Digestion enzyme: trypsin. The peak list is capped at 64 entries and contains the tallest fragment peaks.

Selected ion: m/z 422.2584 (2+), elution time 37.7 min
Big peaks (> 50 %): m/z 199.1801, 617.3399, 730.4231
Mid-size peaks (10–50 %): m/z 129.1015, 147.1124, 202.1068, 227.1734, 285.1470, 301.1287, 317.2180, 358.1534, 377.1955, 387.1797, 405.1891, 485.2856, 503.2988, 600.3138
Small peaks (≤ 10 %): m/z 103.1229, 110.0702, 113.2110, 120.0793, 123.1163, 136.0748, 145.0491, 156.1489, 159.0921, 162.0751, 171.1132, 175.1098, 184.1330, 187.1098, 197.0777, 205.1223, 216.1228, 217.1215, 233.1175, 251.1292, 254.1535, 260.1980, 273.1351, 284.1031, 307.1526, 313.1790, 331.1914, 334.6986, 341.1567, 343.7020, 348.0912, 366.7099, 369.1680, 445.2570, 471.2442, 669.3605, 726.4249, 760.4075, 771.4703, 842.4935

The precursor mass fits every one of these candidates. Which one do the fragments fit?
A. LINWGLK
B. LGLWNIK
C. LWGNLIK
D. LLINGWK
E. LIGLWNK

A, that is, LINWGLK.

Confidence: 0.99
Identified fragments: 129.1015 (y1-H2O), 147.1124 (y1), 159.0921 (W immonium), 171.1132 (internal GL), 199.1801 (a2), 227.1734 (b2), 260.1980 (y2), 273.1351 (internal NW-CO), 301.1287 (internal NW), 317.2180 (y3), 358.1534 (internal NWG), 485.2856 (y4-H2O), 503.2988 (y4), 600.3138 (y5-NH3), 617.3399 (y5), 730.4231 (y6)